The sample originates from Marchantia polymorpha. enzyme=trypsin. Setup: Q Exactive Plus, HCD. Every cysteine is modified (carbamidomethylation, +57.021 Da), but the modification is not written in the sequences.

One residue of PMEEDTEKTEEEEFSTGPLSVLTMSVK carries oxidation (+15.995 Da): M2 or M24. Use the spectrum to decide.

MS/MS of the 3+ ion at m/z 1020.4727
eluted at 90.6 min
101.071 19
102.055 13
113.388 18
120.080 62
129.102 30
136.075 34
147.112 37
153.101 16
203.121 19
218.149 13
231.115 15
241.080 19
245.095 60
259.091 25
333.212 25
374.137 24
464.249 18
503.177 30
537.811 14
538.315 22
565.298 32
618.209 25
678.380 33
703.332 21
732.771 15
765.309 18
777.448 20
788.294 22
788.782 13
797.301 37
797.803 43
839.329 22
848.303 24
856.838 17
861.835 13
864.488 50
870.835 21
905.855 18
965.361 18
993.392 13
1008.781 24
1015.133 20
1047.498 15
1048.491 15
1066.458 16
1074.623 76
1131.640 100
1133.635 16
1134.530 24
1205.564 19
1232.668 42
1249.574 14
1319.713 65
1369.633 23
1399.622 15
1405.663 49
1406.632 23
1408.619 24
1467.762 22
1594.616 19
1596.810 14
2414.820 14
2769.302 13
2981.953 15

Modification site M2, peptide PM[Oxidation]EEDTEKTEEEEFSTGPLSVLTMSVK. y10 at 1074.623, y11 at 1131.640 and y13 at 1319.713: consistent with M2, not with M24.

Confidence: 95%
Peaks accounted for: 1131.640 is y11, 1074.623 is y10, 1319.713 is y13, 120.080 is Imm-F, 245.095 is b2, 864.488 is y8, 797.803 is b13²⁺ M+1, 1232.668 is y12, 147.112 is y1, 797.301 is b13²⁺, 678.380 is y6, 565.298 is y5, 129.102 is y1-H2O, 503.177 is b4, 259.091 is int. EE, 618.209 is b5, 333.212 is y3, 848.303 is b7, 374.137 is b3, 788.294 is b13-H2O²⁺, 870.835 is b14²⁺, 777.448 is y7, 241.080 is int. EE-H2O, 464.249 is y4, 905.855 is b15-NH3²⁺, 732.771 is b12²⁺, 1399.622 is y25-NH3²⁺, 537.811 is y10²⁺, 993.392 is b17²⁺, 102.055 is Imm-E, 788.782 is b13-NH3²⁺, 861.835 is b14-H2O²⁺